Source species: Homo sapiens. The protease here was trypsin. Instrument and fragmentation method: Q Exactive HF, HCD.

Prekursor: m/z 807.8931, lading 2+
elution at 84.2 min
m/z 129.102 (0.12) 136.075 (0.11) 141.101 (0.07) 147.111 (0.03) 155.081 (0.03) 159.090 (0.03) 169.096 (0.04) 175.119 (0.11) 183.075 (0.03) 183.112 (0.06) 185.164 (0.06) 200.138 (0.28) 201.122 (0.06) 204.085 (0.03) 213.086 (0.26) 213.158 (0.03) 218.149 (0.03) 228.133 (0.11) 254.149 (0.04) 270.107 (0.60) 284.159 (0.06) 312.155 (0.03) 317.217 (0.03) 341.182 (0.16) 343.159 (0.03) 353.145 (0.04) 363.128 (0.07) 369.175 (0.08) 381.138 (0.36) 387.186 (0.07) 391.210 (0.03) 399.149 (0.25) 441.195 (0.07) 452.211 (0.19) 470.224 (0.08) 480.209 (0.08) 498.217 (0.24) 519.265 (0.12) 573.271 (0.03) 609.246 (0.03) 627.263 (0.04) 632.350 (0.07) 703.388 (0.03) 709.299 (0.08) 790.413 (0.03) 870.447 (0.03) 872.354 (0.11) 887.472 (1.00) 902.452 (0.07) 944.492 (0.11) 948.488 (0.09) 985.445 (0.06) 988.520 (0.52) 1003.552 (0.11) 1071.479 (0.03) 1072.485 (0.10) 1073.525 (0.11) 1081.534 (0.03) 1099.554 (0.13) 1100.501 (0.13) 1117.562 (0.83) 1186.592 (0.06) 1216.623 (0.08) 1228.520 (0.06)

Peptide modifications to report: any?
Yes. To report: acetylation on the N-terminus.

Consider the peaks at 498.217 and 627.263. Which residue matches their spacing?
For a gap of 129.046, the match is glutamate (E), with residue mass 129.043.

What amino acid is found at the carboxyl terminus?
Arginine, R.

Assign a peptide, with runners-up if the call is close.
(+42.01)-SGPDVETPSAIQICR
How sure: 99%

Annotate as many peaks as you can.
175.119 y1, 391.210 y3, 519.265 y4, 632.350 y5, 703.388 y6, 790.413 y7, 887.472 y8, 988.520 y9, 1117.562 y10, 1216.623 y11, 399.149 b4, 498.217 b5, 627.263 b6, 870.447 y8-NH3, 1099.554 y10-H2O, 381.138 b4-H2O, 480.209 b5-H2O, 609.246 b6-H2O, 470.224 a5, 155.081 internal-GP, 213.086 internal-PD, 270.107 internal-GPD, 312.155 internal-PDV, 369.175 internal-GPDV, 441.195 internal-PDVE

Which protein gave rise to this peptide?
Isoform 2 of Cytosolic acyl coenzyme A thioester hydrolase (ACOT7, O00154-2), residues 2 to 16; it is shared, with other genes numbering 2.